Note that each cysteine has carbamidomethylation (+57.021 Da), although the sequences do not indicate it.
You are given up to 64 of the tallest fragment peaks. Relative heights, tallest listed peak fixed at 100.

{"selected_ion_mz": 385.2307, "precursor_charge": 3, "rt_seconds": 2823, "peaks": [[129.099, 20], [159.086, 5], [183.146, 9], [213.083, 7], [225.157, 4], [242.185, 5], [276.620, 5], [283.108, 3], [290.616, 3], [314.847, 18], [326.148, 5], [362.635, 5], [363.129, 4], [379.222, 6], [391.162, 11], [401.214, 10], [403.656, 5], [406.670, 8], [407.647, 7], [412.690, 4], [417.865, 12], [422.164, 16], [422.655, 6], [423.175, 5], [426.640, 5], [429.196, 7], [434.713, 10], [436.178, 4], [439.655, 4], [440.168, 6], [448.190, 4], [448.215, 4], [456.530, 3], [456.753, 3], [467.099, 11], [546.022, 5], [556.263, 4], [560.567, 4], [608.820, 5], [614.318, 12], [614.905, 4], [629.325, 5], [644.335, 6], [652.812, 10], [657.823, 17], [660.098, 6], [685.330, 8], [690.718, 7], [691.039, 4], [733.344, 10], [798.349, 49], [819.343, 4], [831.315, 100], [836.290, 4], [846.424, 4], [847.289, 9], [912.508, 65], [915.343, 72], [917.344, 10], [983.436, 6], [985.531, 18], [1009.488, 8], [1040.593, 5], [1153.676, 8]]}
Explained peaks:
912.508,y8
456.753,y8 2+
1040.593,y9 +K
242.185,b2 +LK
685.330,y6-NH3
225.157,b2-NH3
379.222,p-H2O 3+
1153.676,p
Putative peptide: LKPITDEIPK
Match confidence: 60%
Other candidates: anything else (prob. 40%)
Neutral mass: 1152.670 Da

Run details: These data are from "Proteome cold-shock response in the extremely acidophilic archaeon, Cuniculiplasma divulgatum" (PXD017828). The material is from Cuniculiplasma divulgatum. The study asks how the acidophilic archaeon Cuniculiplasma divulgatum responds to a short cold shock. Triplicate exponential cultures grown at 37 °C were split; one half was placed at 0 °C for 3 h while the other half stayed at 37 °C, and intracellular proteomes were compared by label-free quantification. Experimental condition: strain: S5 (JCM 30642T); material: cells; medium: modified DSMZ medium 88. Digestion enzyme: trypsin.